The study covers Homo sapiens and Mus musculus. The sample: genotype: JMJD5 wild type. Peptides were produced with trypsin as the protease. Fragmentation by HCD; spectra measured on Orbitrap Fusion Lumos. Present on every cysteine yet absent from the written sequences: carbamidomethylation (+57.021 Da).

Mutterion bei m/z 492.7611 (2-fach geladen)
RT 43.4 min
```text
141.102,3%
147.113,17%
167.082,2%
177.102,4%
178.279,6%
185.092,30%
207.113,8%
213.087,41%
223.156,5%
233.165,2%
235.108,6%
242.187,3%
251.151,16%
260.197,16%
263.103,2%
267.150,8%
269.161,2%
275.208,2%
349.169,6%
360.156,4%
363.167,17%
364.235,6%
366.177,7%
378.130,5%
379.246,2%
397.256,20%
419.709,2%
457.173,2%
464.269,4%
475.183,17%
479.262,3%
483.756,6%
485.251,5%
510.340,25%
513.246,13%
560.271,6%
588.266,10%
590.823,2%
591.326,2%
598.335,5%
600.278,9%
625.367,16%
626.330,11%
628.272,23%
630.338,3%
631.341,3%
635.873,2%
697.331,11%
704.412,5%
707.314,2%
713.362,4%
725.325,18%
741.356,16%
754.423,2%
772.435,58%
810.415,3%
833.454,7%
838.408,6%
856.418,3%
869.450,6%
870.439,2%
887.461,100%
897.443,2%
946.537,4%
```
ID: PDFDLHLK
Certainty: confident, 99%
Mods: none | Calculated monoisotopic mass: 983.5076 Da | Error: +0.0 ppm | Bonds covered: 7 of 7 | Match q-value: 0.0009 | Termini: one end was not made by the enzyme
Fragment assignments:
887.46: y7
772.44: y6
213.09: b2
185.09: a2
510.34: y4
397.26: y3
725.33: b6
363.17: b6^2
475.18: b4
147.11: y1
260.20: y2
251.15: int LH
625.37: y5
513.25: int FDLH
697.33: a6
588.27: b5
366.18: int DLH
838.41: b7
483.76: parent-18^2
560.27: a5
869.45: y7-18
235.11: int DF-28
364.24: int LHL
378.13: int DFD
223.16: int LH-28
360.16: b3
479.26: int DLHL
242.19: y2-18
810.42: a7
457.17: b4-18
419.71: b7^2
870.44: y7-17
263.10: int DF
379.25: y3-18
707.31: b6-18
754.42: y6-18